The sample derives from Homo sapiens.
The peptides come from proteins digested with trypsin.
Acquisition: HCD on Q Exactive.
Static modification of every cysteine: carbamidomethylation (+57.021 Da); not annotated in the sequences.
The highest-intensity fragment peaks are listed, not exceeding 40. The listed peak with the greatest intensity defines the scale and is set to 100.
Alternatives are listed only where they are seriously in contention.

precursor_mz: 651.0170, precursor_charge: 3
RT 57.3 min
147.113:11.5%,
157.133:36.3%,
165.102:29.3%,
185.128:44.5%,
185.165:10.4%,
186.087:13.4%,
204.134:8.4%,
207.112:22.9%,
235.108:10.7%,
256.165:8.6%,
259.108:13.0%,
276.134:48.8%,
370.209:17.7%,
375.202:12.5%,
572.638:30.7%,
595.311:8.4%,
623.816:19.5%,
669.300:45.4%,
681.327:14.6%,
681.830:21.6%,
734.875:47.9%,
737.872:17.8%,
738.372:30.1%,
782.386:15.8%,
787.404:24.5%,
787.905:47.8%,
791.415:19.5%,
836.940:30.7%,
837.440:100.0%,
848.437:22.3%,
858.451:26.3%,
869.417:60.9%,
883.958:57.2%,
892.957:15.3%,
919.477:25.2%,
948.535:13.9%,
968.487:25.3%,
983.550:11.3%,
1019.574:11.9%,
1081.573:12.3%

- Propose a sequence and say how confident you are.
  LAANISGDKLVSLGTCFGK
Certainty: firm, 99%

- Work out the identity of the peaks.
  147.113,y1+
204.134,y2+
669.300,y6+
782.386,y7+
869.417,y8+
968.487,y9+
1081.573,y10+
734.875,y14++
791.415,y15++
848.437,y16++
883.958,y17++
919.477,y18++
185.128,b2+
256.165,b3+
370.209,b4+
983.550,b10+
157.133,a2+
186.087,int. AN

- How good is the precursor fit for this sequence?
  The error is +2.4 ppm relative to the theoretical m/z of 651.0154.

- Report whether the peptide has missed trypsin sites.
  The number of missed sites is 1: after K9.

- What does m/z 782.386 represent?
  m/z 782.386 is y7+: the last 7 residues (LGTCFGK), charge 1+.

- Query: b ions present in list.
  b2, b3, b4 and b10.